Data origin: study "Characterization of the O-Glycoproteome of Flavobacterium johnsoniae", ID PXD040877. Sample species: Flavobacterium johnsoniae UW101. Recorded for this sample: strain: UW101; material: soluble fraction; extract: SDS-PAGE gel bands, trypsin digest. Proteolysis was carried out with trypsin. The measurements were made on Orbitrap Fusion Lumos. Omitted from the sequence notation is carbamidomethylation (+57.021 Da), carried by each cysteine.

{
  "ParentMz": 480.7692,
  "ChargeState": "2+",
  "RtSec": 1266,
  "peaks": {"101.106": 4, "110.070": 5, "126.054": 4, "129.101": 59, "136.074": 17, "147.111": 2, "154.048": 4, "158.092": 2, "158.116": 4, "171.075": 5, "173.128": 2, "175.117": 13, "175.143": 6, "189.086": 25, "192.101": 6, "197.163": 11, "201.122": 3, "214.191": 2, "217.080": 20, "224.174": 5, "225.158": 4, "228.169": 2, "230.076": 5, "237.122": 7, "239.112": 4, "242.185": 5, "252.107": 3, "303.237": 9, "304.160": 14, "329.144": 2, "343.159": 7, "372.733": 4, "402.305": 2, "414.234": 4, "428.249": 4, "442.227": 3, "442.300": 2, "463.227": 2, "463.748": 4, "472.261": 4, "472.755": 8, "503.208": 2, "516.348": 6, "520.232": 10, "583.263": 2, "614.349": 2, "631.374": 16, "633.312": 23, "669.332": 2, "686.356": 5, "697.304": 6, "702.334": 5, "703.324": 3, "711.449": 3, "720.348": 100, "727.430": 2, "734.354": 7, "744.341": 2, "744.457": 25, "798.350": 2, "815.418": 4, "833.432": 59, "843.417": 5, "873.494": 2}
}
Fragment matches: {"147.111": "y1 +K", "303.237": "y2 +K(me2)", "402.305": "y3 +V", "516.348": "y4 +N", "631.374": "y5 +D", "744.457": "y6 +I", "372.733": "y6(2+)", "873.494": "y7 +E", "217.080": "b2 +SE", "129.101": "y1-18", "614.349": "y5-17", "727.430": "y6-17", "428.249": "y7-18(2+)", "189.086": "a2", "329.144": "int. DNV", "343.159": "int. IDN", "442.227": "int. IDNV", "101.106": "Imm-K"}
Proposed sequence: SEIDNVK(me2)K - probable or SEIDNVKK(me2) - outside chance
These differ only in where the modification sits.
Share of listed intensity explained: 33% | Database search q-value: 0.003 | Protein: Keratin, type II cytoskeletal 1 (KRT1, P04264) | Species: Homo sapiens | Measured neutral mass: 959.524 Da | Residues whose order the peaks leave open: none